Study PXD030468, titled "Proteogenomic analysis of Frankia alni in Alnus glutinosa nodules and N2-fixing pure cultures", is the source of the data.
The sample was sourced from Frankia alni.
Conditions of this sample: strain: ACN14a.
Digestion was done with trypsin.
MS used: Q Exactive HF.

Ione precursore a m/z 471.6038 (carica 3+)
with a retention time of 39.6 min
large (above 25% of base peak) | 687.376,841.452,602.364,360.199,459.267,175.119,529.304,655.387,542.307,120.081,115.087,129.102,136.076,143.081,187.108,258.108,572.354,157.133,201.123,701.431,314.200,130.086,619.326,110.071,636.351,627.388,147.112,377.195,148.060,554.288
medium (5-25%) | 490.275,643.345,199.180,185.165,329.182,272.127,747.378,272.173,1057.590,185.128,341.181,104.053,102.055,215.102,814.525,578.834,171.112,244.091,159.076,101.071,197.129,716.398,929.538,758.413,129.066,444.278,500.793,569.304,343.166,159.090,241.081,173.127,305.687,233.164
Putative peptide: LRTGNLADLVANR
Confidence: almost certain
Calculated mass: 1411.7896 Da | Error: +0.0 ppm | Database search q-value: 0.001 | Protein: Transaldolase (tal, Q0RH18) | Position in protein: 25-37 | Protein's organism: Frankia alni | Residues whose order the peaks leave open: L1-N5, A11-N12
Marked peaks: [(175.119, "y1 +R"), (360.199, "y3 +AN"), (459.267, "y4 +V"), (572.354, "y5 +L"), (687.376, "y6 +D"), (758.413, "y7 +A"), (542.307, "b5"), (655.387, "b6 +L"), (841.452, "b8 +AD")]